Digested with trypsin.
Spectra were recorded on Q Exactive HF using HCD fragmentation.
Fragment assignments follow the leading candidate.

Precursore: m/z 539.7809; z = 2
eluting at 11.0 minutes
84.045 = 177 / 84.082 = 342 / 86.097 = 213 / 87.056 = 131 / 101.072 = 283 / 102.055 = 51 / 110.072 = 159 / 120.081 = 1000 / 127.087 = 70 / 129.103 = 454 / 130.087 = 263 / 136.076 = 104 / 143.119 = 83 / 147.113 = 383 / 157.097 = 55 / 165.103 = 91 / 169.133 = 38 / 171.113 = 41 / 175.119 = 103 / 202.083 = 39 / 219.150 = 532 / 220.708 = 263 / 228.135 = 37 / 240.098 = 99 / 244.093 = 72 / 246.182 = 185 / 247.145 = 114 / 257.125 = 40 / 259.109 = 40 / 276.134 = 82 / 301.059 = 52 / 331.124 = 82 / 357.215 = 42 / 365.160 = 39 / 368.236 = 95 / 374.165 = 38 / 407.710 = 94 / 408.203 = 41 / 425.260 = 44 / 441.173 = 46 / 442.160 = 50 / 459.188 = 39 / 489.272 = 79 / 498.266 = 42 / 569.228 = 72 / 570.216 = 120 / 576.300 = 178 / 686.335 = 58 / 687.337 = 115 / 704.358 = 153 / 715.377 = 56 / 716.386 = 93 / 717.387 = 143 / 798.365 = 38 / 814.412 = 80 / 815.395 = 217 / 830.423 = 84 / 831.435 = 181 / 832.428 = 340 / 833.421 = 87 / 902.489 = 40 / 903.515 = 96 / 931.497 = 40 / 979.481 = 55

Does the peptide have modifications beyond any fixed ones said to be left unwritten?
Modifications to report: none.

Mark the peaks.
147.113 is y1, 246.182 is y2, 489.272 is y4, 576.300 is y5, 704.358 is y6, 979.481 is y8, 247.145 is b2, 129.103 is y1-18, 130.087 is y1-17, 357.215 is y3-18, 687.337 is y6-17, 814.412 is y7-18, 815.395 is y7-17, 407.710 is y7-18(2+), 408.203 is y7-17(2+), 686.335 is b6-18, 219.150 is a2, 202.083 is internal SN, 244.093 is internal NE, 257.125 is internal QQ, 276.134 is internal FQ, 331.124 is internal SNE, 459.188 is internal QSNE, 84.045 is Imm-E-18, 84.082 is Imm-K-17, 87.056 is Imm-N, 101.072 is Imm-Q, 102.055 is Imm-E, 120.081 is Imm-F

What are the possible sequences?
#1 VFQQSNEVK | 99%

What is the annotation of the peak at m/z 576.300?
The ion y5 gives the peak at m/z 576.300; it corresponds to the last 5 residues (SNEVK), charge 1+.

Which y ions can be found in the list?
y1, y2, y4, y5, y6 and y8.

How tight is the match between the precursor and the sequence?
The mass error is +1.6 ppm, as the calculated m/z is 539.7800.

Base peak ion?
That's Imm-F at m/z 120.081, in other words the immonium ion of phenylalanine.